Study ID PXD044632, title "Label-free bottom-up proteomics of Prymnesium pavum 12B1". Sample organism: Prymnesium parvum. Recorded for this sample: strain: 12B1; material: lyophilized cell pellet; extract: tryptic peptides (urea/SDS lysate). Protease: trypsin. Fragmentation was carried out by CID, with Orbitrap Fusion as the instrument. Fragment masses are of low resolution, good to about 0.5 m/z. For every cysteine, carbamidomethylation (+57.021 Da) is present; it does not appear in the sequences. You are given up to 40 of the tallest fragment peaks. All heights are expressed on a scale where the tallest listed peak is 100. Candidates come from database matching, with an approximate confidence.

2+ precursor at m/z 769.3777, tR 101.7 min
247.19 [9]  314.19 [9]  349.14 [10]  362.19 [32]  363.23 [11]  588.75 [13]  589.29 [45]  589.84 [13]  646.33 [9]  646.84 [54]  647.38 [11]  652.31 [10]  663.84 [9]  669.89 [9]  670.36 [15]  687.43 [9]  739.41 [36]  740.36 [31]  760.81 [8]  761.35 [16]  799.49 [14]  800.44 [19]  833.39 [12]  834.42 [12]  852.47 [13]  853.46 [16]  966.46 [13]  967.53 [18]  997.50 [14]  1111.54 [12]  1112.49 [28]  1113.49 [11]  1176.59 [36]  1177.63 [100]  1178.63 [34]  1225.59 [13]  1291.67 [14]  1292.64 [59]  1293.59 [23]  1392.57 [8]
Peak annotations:
| m/z | ion |
|---|---|
| 349.14 | y3 +SDK |
| 652.31 | y6 +TMA |
| 739.41 | y7 +S |
| 852.47 | y8 +L |
| 966.46 | y9 +N |
| 1176.59 | y11 +PL |
| 589.29 | y11++ |
| 1291.67 | y12 +D |
| 646.33 | y12++ |
| 247.19 | b2 +VF |
| 362.19 | b3 +D |
| 799.49 | b7 |
| 834.42 | y8-H2O |
| 363.23 | b3 isotope |
Top candidate: VFDPLNLSTMASDK (prob. 0.99)
PTMs: none; Molecular formula: C67H108N16O23S; Monoisotopic mass: 1536.7494 Da; Precursor error: -5.6 ppm; Cleavages seen: 7 of 13; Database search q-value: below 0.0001; Protein: Uncharacterized protein (AB1Y20_005366, A0AB34J3Y5); Residues: 44-57; Residues the ladder does not order: V1-F2, P4-L5, T9-A11, S12-K14